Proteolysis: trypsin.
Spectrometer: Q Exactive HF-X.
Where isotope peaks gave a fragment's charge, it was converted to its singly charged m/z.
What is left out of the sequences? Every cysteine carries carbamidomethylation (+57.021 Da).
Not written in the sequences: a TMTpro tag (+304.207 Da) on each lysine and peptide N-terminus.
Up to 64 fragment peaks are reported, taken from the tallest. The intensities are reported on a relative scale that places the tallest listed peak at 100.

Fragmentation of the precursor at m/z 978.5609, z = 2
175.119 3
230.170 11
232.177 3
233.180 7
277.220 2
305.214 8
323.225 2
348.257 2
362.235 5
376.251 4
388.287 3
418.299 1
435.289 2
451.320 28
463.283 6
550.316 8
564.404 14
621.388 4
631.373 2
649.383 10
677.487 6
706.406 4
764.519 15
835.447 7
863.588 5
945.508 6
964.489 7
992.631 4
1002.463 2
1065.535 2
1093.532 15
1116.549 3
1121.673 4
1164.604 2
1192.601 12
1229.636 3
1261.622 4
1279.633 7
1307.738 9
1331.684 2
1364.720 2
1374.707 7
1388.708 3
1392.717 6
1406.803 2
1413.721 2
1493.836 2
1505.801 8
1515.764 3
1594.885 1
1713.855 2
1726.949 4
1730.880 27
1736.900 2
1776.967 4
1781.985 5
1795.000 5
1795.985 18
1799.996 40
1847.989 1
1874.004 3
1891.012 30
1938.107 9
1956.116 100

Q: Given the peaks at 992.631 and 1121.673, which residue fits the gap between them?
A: A gap of 129.042 fits glutamate (E), residue mass 129.043.

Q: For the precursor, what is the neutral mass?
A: Applying (m/z − 1.00728) × 2 yields 1955.107 Da.

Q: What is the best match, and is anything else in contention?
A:
#1 GTSVGEEEVSLLK	0.99

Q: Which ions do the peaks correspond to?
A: 305.21 intact tag, 362.24 b1, 435.29 a2, 451.32 y1, 463.28 b2, 550.32 b3, 564.40 y2, 621.39 a4, 631.37 b4-H2O, 649.38 b4, 677.49 y3, 706.41 b5, 764.52 y4, 835.45 b6, 863.59 y5, 964.49 b7, 992.63 y6, 1065.54 a8, 1093.53 b8, 1121.67 y7, 1164.60 a9, 1192.60 b9, 1261.62 b10-H2O, 1279.63 b10, 1307.74 y9, 1364.72 a11, 1374.71 b11-H2O, 1392.72 b11, 1406.80 y10, 1493.84 y11, 1505.80 b12, 1594.89 y12, 1956.12 precursor

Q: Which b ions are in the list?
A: b1, b2, b3, b4, b5, b6, b7, b8, b9, b10, b11 and b12.

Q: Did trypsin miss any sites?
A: No.

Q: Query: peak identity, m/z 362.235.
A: The peak at m/z 362.235 belongs to b1, i.e. the first residue (G), charge 1+.